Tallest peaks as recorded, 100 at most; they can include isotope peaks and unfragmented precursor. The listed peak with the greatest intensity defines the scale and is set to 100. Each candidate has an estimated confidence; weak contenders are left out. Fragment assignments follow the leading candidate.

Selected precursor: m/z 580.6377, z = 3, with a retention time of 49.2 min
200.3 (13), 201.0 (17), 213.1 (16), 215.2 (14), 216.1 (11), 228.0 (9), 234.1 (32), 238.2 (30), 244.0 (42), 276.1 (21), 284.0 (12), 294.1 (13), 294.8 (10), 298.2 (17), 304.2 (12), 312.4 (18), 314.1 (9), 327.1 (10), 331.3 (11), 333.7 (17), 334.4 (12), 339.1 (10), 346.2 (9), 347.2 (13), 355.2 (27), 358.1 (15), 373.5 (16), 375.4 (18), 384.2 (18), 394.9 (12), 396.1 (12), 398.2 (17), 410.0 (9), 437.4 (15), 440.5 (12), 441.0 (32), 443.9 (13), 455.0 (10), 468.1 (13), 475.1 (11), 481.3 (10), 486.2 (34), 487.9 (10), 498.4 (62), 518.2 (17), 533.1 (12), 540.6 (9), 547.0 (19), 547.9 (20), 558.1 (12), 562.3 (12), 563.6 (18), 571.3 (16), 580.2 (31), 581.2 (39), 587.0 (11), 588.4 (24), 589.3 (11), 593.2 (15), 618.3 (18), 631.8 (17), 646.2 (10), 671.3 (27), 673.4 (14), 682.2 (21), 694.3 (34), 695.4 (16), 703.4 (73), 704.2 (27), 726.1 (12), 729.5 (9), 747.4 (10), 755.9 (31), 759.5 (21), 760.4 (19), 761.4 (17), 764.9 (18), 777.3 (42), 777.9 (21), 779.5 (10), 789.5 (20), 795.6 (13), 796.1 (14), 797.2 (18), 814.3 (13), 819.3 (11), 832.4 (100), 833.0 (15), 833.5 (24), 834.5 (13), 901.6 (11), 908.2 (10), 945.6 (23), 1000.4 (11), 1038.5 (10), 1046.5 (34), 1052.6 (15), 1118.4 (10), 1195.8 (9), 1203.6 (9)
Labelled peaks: 234.1 = y2+, 347.2 = y3+, 588.4 = y5+, 703.4 = y6+, 832.4 = y7+, 1046.5 = y9+, 298.2 = b5++, 694.3 = b6+, 398.2 = b7++, 777.3 = b7-H2O+, 589.3 = y5+ isotope, 695.4 = b6+ isotope, 704.2 = y6+ isotope
Sequences that fit:
1. MQHTPVTIEDQLISK, 0.99
Mods: none
Chemical formula: C75H126N20O25S
Theoretical neutral mass: 1738.8924 Da
Intensity explained: 24%
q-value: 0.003
Order not shown by the fragments: M1-P5, Q11-L12, S14-K15

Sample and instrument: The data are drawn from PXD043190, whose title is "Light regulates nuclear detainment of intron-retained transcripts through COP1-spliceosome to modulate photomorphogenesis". The biological material was derived from Arabidopsis thaliana. Experimental condition: genotype: DCS6 overexpression (YFP tag); treatment: immunoprecipitation bait DCS6 (YFP tag). The peptides come from proteins digested with trypsin. The fragmentation method was HCD, and the measurements were made on Orbitrap Fusion. Fragment masses are of low resolution, good to about 0.5 m/z.